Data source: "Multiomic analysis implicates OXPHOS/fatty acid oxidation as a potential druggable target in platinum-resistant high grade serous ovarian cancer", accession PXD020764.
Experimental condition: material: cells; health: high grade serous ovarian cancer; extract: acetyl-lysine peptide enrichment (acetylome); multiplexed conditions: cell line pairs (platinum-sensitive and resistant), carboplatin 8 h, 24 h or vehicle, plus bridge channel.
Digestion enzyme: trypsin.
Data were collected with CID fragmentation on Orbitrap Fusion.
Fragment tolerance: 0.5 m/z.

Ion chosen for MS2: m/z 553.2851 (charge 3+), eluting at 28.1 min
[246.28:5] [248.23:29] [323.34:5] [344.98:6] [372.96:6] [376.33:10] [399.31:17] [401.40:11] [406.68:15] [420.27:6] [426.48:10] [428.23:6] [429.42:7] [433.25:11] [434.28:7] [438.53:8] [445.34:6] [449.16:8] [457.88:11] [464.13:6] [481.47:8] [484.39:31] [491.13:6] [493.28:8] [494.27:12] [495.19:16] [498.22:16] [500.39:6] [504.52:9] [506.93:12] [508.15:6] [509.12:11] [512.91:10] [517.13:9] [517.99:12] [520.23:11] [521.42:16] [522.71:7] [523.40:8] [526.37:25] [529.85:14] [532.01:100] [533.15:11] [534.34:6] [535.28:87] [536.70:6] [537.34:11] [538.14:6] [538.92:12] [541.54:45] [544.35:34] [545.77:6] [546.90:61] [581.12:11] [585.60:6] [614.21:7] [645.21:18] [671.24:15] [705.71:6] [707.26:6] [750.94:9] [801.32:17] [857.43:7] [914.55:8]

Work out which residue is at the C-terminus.
R, that is, arginine.

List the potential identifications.
(+229.16)-AQANGWGVM(+15.99)VSHR
Match confidence: 99%

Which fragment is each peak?
y7^2+ (401.40); b6-18^2+ (420.27); b7^2+ (457.88); y8^2+ (494.27); y4 (498.22); y9^2+ (522.71); p-18^3+ (546.90); b4 (614.21); y5 (645.21); b5 (671.24); y7 (801.32); b6 (857.43); b7 (914.55)

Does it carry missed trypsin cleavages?
No, none.